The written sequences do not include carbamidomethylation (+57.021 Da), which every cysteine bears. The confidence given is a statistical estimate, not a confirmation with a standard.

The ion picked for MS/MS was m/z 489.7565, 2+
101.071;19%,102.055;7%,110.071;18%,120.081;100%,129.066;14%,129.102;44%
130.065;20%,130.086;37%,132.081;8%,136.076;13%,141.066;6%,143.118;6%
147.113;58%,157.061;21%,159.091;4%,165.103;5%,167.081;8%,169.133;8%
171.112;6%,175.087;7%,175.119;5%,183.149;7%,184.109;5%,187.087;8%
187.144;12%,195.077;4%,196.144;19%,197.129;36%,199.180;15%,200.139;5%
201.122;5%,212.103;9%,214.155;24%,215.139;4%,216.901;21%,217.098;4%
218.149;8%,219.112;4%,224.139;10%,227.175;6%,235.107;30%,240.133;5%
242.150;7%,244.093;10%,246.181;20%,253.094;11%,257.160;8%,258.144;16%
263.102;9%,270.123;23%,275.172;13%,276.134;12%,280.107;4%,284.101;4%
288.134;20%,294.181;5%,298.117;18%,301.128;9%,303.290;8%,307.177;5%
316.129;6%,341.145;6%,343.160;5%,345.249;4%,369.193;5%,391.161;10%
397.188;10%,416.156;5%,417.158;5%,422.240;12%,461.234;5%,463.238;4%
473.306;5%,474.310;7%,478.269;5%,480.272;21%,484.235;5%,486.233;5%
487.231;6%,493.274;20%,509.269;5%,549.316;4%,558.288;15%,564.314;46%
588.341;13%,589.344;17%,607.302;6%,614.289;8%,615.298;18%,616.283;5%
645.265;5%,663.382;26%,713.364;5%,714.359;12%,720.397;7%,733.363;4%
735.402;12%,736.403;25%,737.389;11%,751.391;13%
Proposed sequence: EWVAAFQK
Assignment confidence: 99%
Runners-up: -
Modifications: none
Chemical formula: C47H67N11O12
Theoretical neutral mass: 977.4971 Da
Explained intensity: 37%
Backbone bonds with an ion: 6 of 7
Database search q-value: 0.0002
Organism: Homo sapiens
Neutral mass: 977.498 Da
Stretches of unproven order: E1-W2
Marked peaks: 101.071 imm. Q, 102.055 a1, 120.081 imm. F, 129.102 y1-H2O, 130.086 y1-NH3, 147.113 y1, 159.091 imm. W, 242.150 internal VAA, 257.160 y2-H2O, 258.144 y2-NH3, 275.172 y2, 288.134 a2, 298.117 b2-H2O, 316.129 b2, 397.188 b3-H2O, 422.240 y3, 486.233 b4, 493.274 y4, 564.314 y5, 663.382 y6

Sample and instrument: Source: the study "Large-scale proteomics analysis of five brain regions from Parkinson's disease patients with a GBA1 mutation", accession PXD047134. Sampled organism(s): Homo sapiens. Conditions of this sample: material: brain tissue; clinical group: control. The protease used was trypsin. The mass spectrometer used was Q Exactive HF, with HCD as the fragmentation method.